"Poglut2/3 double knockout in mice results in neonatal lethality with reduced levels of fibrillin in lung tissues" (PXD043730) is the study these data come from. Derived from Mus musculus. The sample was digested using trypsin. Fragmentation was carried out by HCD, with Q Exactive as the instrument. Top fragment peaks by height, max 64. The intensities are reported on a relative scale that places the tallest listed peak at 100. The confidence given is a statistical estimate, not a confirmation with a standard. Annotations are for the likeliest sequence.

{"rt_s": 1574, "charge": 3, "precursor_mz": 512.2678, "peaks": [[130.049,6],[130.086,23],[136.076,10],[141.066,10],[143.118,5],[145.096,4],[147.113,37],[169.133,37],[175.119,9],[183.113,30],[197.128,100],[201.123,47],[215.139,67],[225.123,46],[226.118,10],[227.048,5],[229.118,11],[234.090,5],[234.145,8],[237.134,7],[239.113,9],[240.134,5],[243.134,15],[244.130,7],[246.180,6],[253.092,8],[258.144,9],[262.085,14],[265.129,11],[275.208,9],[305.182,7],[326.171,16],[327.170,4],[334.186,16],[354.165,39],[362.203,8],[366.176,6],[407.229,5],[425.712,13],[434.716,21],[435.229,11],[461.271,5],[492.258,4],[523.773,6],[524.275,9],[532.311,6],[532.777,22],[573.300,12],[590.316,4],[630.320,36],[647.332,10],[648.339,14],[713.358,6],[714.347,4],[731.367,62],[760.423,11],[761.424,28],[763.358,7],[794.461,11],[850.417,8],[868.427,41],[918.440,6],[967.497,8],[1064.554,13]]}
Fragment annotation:
147.11	y1
362.20	y3
573.30	y5
630.32	y6
731.37	y7
868.43	y8
434.72	y8++
967.50	y9
1064.55	y10
532.78	y10++
243.13	b2
130.09	y1-NH3
258.14	y2-NH3
713.36	y7-H2O
714.35	y7-NH3
850.42	y8-H2O
425.71	y8-H2O++
523.77	y10-H2O++
225.12	b2-H2O
354.17	b3-H2O
215.14	a2
169.13	int(VP-CO)
197.13	int(VP)
201.12	int(EV-CO)
229.12	int(EV)
237.13	int(VH)
239.11	int(HT)
326.17	int(EVP)
334.19	int(PVH)
492.26	int(PVHTG)
First choice: ELEVPVHTGPNSQK
Assignment confidence: 99%
Close rivals: none
Calculated monoisotopic mass: 1533.7787 Da | Bond coverage: 9 of 13 | Protein match: A-kinase anchor protein 12 (Akap12, Q9WTQ5) | Location: 1251-1264 | Species: Mus musculus | Precursor neutral mass: 1533.782 Da | Order not fixed by the main ion series: E1-L2, E3-V4, P10-N11, S12-Q13
Apparently also in the isolation window: TC[Carbamidomethyl]LDNLASK (2+, m/z 511.25): y2 234.15, b2 262.09, y3 305.18, y5 532.31, y6 647.33, y7 760.42